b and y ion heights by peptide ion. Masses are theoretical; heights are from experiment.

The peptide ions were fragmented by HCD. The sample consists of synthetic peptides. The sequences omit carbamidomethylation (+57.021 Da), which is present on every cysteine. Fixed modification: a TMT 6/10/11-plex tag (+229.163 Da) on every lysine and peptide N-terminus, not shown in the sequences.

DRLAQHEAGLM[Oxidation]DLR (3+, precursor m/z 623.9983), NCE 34
175.1190	130	y1
251.1528	20	b2++
288.2030	999	y2
345.1971	30	b1
403.2299	10	y3
407.2426	30	b5++
475.7721	90	b6++
529.2584	20	y9++
540.2934	160	b7++
575.8120	80	b8++
604.3227	130	b9++
660.8647	70	b10++
685.4194	10	b4
720.3709	20	y6
734.3824	20	b11++
791.4080	40	y7
791.8959	180	b12++
813.4780	20	b5
920.4506	10	y8

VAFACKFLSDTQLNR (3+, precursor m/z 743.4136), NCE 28
175.1190	300	y1
289.1619	60	y2
329.2386	390	b1
400.2757	240	b2
402.2459	40	y3
530.3045	40	y4
547.3442	150	b3
568.3386	220	b6++
618.3813	130	b4
631.3522	939	y5
641.8727	310	b7++
698.4148	330	b8++
725.9144	40	y10++
741.9308	110	b9++
746.3792	60	y6
778.4119	40	b5
799.4443	999	b10++
805.9297	90	y11++
833.4112	190	y7
841.4483	140	y12++
849.9681	120	b11++
913.9974	270	b12++
914.9825	320	y13++
946.4952	180	y8
950.5010	509	y14++
970.5394	110	b13++
1027.5609	240	b14++
1093.5636	150	y9

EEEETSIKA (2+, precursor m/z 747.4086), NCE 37
359.2128	769	b1
447.3128	999	y2
488.2554	619	b2
560.3969	320	y3
617.2980	579	b3
647.4290	480	y4
702.8848	939	b8++
746.3406	739	b4
748.4766	579	y5
847.3882	440	b5
877.5192	330	y6
934.4203	649	b6
1006.5618	310	y7
1047.5044	440	b7
1135.6044	310	y8